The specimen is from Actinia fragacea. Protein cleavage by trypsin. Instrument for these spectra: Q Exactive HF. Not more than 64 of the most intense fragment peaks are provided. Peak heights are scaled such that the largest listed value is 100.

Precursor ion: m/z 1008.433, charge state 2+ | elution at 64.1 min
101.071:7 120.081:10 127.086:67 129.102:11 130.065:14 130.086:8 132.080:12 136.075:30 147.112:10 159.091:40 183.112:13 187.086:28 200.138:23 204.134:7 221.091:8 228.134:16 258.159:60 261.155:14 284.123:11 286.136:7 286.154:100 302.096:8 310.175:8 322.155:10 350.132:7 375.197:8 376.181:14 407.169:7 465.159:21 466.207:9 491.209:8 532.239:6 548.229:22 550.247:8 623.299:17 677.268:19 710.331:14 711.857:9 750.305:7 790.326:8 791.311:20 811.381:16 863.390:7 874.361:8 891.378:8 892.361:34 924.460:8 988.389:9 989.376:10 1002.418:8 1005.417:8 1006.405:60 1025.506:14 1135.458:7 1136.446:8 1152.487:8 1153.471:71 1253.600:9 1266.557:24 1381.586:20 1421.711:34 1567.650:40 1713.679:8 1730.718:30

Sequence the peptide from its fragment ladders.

In neutral form, the 2+ precursor at m/z 1008.433 has a mass of 2014.851 Da.

Starting from water plus a proton (19.018), the y series reads from the C-terminus:
y1 147.112: +128.094 = K
y2 204.134: +57.022 = G
y3 261.155: +57.021 = G
y4 376.181: +115.026 = a mass that would fit D
y5 491.209: +115.028 = D
y6 548.229: +57.020 = G
y7 677.268: +129.039 = E
y8 791.311: +114.043 = N
y9 892.361: +101.050 = T
y10 1006.405: +114.044 = N
y11 1153.471: +147.066 = F
y12 1266.557: +113.086 = L/I
y13 1381.586: +115.029 = D
y? 1567.650: +186.064 = a gap that could be W, or A + D, or E + G
y? 1730.718: +163.068 = Y
From the last y ion to the intact peptide (MH+): 285.14 = a gap that could be E + R, or V + W

The b series is read from the N-terminus and starts from a proton (1.007):
b2 286.154: +285.147 = a gap that could be E + R, or V + W
b? 750.305: +464.151 = residues not identified by this step
b? 863.390: +113.085 = L/I

Partial sequence: {285.147}Y{186.064}DLFNTNEGD{115.026}GGK. Mass does not tell L from I, so L stands for either.

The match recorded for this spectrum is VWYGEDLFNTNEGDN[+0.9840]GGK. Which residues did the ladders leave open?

285.147 Da is VW, whose residues add up to 285.148.
186.064 Da is GE, whose residues add up to 186.064.
115.026 Da is N[+0.9840], whose residues add up to 115.027.
Total: 2014.854 Da calculated, 2014.851 Da from the precursor.

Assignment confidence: high, 98%
Peak annotations:
120.08 F immonium
129.10 y1-H2O
130.09 y1-NH3
136.08 Y immonium
147.11 y1
159.09 W immonium
204.13 y2
221.09 int(YG)
258.16 a2
261.16 y3
286.15 b2
302.10 int(GED)
350.13 int(YGE)
376.18 y4
407.17 int(WYG)
465.16 int(YGED)
491.21 y5
548.23 y6
677.27 y7
750.31 b6
791.31 y8
863.39 b7
892.36 y9
988.39 y10-H2O
989.38 y10-NH3
1006.41 y10
1135.46 y11-H2O
1136.45 y11-NH3
1153.47 y11
1266.56 y12
1381.59 y13
1567.65 y15
1713.68 y16-NH3
1730.72 y16